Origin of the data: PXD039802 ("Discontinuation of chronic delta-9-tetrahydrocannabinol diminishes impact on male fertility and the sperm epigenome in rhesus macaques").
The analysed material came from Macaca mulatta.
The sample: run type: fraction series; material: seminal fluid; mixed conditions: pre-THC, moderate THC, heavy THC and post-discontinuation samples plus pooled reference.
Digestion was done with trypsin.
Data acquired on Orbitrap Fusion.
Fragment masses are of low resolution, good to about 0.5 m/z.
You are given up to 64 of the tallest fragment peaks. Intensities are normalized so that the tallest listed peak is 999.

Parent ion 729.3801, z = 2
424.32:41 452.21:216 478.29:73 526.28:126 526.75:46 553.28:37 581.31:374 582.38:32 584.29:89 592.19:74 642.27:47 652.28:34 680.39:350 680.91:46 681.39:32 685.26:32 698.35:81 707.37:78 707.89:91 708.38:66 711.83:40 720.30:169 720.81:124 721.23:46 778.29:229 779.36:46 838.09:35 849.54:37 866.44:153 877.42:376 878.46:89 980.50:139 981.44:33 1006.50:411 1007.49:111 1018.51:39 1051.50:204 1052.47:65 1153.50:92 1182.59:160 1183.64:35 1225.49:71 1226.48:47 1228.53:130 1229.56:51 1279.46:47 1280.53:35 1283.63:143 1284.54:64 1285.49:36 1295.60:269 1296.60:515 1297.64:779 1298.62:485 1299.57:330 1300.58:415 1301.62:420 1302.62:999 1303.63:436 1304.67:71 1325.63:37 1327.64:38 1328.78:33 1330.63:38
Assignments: y4 at 478.29 | y5 +N at 592.19 | y6 +W at 778.29 | y7 +V at 877.42 | y8 +E at 1006.50 | b1 +[TMTpro]-F at 452.21 | b2 +E at 581.31 | b3 +V at 680.39 | b4 +W at 866.44 | b5 +N at 980.50 | b6 +A at 1051.50 | b7 +M at 1182.59 | b8 +T at 1283.63 | a1 at 424.32 | a2 at 553.28 | a3 at 652.28 | p-H2O(2+) at 720.30 | b2 isotope at 582.38 | y6 isotope at 779.36 | y7 isotope at 878.46 | b5 isotope at 981.44 | y8 isotope at 1007.49 | b6 isotope at 1052.47 | b7 isotope at 1183.64 | b8 isotope at 1284.54
Interpretation: [TMTpro]-FEVWNAMTR
Confidence: 99%
Also possible: none
Calculated mass: 1456.7458 Da | Share of listed intensity explained: 36% | Backbone bonds with an ion: 8 of 8 | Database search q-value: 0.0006 | Neutral mass: 1456.746 Da | Residues whose order the peaks leave open: none